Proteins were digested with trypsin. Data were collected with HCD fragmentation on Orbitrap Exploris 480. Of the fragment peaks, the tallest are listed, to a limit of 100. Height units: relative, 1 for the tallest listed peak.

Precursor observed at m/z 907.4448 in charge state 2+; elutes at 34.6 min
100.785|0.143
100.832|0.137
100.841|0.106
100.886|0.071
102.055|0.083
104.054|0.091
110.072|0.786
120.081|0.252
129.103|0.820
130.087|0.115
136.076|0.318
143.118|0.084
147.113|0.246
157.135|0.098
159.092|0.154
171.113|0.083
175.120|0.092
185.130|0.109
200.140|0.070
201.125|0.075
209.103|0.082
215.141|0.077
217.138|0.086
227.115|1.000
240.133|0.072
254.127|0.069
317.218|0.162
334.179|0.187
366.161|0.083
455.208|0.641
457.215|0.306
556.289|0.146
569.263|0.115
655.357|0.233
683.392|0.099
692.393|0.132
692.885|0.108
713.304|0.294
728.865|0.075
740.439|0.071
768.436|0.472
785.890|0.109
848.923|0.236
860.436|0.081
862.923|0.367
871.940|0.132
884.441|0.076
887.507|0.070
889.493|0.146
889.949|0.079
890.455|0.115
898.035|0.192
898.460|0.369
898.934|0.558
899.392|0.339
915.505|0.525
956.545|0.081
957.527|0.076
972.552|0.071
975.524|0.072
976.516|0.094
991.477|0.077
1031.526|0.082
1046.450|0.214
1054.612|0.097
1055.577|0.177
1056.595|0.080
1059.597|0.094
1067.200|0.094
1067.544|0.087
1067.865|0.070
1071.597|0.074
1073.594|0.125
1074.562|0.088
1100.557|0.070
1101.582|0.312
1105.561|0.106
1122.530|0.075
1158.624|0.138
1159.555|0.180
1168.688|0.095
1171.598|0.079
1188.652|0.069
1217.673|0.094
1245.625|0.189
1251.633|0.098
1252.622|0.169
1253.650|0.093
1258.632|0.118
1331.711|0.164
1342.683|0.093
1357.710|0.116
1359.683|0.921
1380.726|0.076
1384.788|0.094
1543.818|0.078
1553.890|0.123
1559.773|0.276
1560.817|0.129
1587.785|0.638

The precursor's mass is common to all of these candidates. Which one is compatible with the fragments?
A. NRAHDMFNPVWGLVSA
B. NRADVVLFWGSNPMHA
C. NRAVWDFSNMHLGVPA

B.

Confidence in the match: high, 99%
Peak labels:
227.115	y(2)
455.208	y(4)
713.304	y(7)
899.392	y(8)
1046.450	y(9)
1159.555	y(10)
457.215	b(4)
556.289	b(5)
655.357	b(6)
768.436	b(7)
915.505	b(8)
1101.582	b(9)
1158.624	b(10)
1245.625	b(11)
1359.683	b(12)
728.865	b(13) 2+
1587.785	b(14)
862.923	b(15) 2+
209.103	y(2)-H2O
254.127	b(2)-NH3
785.890	b(14)-NH3 2+
740.439	a(7)
887.507	a(8)
1073.594	a(9)
1559.773	a(14)
898.934	parent-NH3 2+
366.161	PMH internal
104.054	M immonium
110.072	H immonium
120.081	F immonium
159.092	W immonium